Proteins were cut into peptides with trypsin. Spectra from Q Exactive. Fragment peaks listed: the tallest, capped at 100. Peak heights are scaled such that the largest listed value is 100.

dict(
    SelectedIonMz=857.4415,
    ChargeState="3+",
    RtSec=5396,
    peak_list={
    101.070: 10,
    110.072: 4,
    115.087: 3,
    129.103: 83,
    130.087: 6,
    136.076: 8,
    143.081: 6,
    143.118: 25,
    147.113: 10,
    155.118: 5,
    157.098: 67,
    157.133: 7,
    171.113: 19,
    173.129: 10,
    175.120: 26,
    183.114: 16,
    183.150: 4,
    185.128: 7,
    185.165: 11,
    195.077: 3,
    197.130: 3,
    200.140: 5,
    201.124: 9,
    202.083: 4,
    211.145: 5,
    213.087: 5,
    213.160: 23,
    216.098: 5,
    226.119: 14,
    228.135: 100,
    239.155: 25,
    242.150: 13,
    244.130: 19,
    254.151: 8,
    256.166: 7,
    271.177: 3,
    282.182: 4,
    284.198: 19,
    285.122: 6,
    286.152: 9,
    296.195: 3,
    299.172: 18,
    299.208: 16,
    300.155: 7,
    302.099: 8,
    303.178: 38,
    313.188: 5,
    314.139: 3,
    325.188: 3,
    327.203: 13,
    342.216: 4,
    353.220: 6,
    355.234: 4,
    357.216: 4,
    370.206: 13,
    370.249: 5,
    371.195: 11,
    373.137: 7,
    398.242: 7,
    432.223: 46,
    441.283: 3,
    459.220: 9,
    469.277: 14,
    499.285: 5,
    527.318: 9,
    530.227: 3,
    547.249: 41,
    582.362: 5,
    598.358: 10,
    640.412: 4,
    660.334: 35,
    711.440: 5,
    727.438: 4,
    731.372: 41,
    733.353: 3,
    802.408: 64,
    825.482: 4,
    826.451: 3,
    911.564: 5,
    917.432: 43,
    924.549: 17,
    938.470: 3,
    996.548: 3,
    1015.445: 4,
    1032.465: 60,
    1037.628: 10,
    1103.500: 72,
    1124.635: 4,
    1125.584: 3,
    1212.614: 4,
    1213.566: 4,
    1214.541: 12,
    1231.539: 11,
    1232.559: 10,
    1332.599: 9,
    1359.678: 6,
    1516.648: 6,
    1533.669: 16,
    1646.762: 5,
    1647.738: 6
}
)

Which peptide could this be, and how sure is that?
GVAVAAIDKVLSNTQADDAAIDEQR 0.99

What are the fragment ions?
101.070 = Imm-Q; 115.087 = internal-AA-28; 129.103 = a2; 143.081 = internal-AA; 143.118 = internal-VA-28; 157.098 = b2; 157.133 = internal-AI-28; 171.113 = internal-VA; 173.129 = internal-LS-28; 175.120 = y1; 183.114 = internal-LS-18; 185.128 = internal-AI; 185.165 = internal-VL-28; 200.140 = a3; 201.124 = internal-LS; 202.083 = internal-SN; 213.160 = internal-VL; 216.098 = internal-NT; 228.135 = b3; 242.150 = internal-AVA; 244.130 = internal-DK; 256.166 = internal-AAI; 286.152 = y2-17; 299.208 = a4; 300.155 = internal-AID; 302.099 = internal-ADD; 303.178 = y2; 313.188 = internal-AVAA; 327.203 = b4; 355.234 = internal-VAAI; 357.216 = internal-IDK; 371.195 = internal-AAID; 373.137 = internal-DEQ; 398.242 = b5; 432.223 = y3; 441.283 = a6; 459.220 = y8^2+; 469.277 = b6; 530.227 = y4-17; 547.249 = y4; 582.362 = b7; 660.334 = y5; 731.372 = y6; 802.408 = y7; 825.482 = b9; 917.432 = y8; 924.549 = b10; 1015.445 = y9-17; 1032.465 = y9; 1037.628 = b11; 1103.500 = y10; 1125.584 = b23-18^2+; 1214.541 = y11-17; 1231.539 = y11; 1332.599 = y12; 1516.648 = y14-17; 1533.669 = y14; 1646.762 = y15

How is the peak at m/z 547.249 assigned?
The peak at m/z 547.249 belongs to y4, i.e. the last 4 residues (DEQR), charge 1+.

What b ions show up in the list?
b2, b3, b4, b5, b6, b7, b9, b10 and b11.